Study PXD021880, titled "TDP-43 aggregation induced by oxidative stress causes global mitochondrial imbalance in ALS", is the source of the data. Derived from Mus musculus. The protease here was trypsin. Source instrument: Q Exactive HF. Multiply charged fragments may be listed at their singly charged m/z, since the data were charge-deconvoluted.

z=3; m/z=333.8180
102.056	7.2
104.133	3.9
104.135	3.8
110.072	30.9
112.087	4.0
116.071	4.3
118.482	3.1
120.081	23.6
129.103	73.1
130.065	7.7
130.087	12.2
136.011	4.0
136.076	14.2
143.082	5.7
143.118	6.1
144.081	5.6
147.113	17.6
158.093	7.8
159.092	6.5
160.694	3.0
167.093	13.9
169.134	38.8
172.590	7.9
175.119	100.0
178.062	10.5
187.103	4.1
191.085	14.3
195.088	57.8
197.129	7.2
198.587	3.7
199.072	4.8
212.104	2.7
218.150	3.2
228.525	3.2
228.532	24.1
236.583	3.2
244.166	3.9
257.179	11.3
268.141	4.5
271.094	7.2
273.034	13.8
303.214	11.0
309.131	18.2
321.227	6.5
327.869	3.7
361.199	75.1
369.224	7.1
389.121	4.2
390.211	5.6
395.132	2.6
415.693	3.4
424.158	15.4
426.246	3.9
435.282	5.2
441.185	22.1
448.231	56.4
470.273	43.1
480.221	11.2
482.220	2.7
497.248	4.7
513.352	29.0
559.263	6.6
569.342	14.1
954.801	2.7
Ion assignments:
mz,ion
110.072,Imm-H
112.087,Imm-R-NH3
158.093,y1-NH3
159.092,Imm-W
167.093,a2
172.590,y2-NH3 2+
175.119,y1
195.088,b2
309.131,b3
361.199,y2
424.158,b4
448.231,y3
559.263,y4-NH3
Proposed peptide: GHNDQSWR
Reliability: confident, 99%
Alternatives: -
Mods: none | Calculated mass: 998.4318 Da | Intensity explained: 43% | Cleavages seen: 6 of 7 | Order not shown by the fragments: G1-H2